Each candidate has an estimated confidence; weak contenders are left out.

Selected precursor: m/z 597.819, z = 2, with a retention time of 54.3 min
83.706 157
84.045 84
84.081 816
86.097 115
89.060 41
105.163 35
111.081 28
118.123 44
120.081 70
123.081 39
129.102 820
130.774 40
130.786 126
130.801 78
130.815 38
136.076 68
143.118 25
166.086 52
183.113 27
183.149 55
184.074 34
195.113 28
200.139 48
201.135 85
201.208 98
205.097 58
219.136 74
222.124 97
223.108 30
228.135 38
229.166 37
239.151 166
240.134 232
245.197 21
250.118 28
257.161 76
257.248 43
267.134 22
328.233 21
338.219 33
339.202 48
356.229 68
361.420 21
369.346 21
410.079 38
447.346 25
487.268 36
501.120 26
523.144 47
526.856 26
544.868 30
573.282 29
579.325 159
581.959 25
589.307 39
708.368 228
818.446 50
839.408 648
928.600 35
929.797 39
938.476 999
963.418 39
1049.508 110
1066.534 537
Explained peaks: 166.086: y1; 267.134: y2; 579.325: y5; 708.368: y6; 839.408: y7; 938.476: y8; 1066.534: y9; 257.161: b2; 356.229: b3; 487.268: b4; 1049.508: y9-NH3; 239.151: b2-H2O; 240.134: b2-NH3; 338.219: b3-H2O; 339.202: b3-NH3; 229.166: a2; 328.233: a3; 589.307: prec-NH3++; 200.139: internal QV-CO; 228.135: internal QV; 84.045: imm. E-H2O; 84.081: imm. K-NH3; 120.081: imm. F
Likeliest peptide: KQVMEGRVTF [near certain, 99%]
Formula: C52H87N15O15S; Bond coverage: 7 of 9; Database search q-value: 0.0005; From protein: ADP-ribosylation factor-binding protein GGA2 (GGA2, Q9UJY4); Location: 311-320; Protein's organism: Homo sapiens; Precursor neutral mass: 1193.623 Da

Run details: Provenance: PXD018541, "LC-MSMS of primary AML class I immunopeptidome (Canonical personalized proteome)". Organism: Homo sapiens. Experimental condition: material: leukemic blasts; clinical group: acute myeloid leukemia; extract: MHC class I peptides. Enzyme: none (no digestion step). Spectra were acquired on Q Exactive HF.